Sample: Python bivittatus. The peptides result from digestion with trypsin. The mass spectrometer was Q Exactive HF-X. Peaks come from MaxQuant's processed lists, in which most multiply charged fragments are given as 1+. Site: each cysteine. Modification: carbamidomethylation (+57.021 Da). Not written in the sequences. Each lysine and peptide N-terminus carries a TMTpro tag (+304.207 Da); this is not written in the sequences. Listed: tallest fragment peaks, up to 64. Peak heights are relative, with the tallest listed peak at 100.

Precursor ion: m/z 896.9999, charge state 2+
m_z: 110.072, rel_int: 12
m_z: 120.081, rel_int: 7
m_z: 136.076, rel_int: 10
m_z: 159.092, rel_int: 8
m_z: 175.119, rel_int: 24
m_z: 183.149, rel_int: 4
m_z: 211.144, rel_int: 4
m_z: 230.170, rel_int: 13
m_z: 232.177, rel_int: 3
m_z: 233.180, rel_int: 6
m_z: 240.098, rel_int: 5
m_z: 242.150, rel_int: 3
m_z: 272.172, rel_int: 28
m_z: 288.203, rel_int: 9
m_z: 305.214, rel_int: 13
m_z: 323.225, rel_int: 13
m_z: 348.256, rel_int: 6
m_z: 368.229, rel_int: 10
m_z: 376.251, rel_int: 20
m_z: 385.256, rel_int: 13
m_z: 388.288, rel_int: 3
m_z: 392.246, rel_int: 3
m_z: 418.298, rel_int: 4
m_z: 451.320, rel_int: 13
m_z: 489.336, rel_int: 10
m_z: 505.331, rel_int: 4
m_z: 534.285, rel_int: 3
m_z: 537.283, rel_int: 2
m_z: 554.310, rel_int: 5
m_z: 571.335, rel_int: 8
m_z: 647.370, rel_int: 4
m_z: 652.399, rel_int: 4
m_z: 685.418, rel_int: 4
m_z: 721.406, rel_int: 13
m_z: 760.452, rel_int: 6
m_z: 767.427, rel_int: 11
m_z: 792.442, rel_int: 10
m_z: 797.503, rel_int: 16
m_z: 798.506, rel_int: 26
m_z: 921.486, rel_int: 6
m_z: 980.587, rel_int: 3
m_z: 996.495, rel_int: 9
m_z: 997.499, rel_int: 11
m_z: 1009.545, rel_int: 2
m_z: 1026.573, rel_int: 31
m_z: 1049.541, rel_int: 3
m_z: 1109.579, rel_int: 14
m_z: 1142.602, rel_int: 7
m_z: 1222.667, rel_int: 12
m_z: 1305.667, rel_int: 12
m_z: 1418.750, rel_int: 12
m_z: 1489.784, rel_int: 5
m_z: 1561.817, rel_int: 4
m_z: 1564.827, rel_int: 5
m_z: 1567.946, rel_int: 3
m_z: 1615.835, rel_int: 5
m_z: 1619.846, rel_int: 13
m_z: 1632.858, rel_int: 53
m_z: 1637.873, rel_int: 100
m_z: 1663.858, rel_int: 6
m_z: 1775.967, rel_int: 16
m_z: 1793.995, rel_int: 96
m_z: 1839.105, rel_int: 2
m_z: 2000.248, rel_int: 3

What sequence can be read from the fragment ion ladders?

With a charge of 2+, the precursor at m/z 896.9999 amounts to 1791.985 Da as a neutral molecule.

y ladder, read from the C-terminal end, beginning with water plus a proton (19.018):
y1 175.119: +156.101 = R
y2 288.203: +113.084 = L/I
y3 385.256: +97.053 = P
y4 571.335: +186.079 = W
y6 797.503: +226.168 = maybe L/I + L/I
y8 1026.573: +229.070 = tentatively D + N, order unknown
Difference between MH+ and the last y ion: 766.42 = an unresolved gap

b series, read from the N-terminus, beginning at a proton (1.007):
b1 376.251: +375.244 = A with the terminal +304.21
b2 489.336: +113.085 = L/I
b3 652.399: +163.063 = Y
b4 767.427: +115.028 = D
b6 996.495: +229.068 = tentatively D + N, order unknown
b7 1109.579: +113.084 = L/I
b8 1222.667: +113.088 = L/I

Putting the steps together: ALYD{229.068}LLWPLR. This is not a full sequence. Each L may be isoleucine.

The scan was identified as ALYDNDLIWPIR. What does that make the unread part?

The gap of 229.068 is ND, calculated 229.070.
Whole peptide: calculated 1791.984 Da, measured 1791.985.

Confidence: 99%
Ions assigned: 175.119: y1, 288.203: y2, 385.256: y3, 571.335: y4, 797.503: y6, 1026.573: y8, 376.251: b1, 489.336: b2, 652.399: b3, 767.427: b4, 996.495: b6, 1109.579: b7, 1222.667: b8, 368.229: y3-NH3, 554.310: y4-NH3, 1009.545: y8-NH3, 348.256: a1, 136.076: immonium Y, 159.092: immonium W, 305.214: whole tag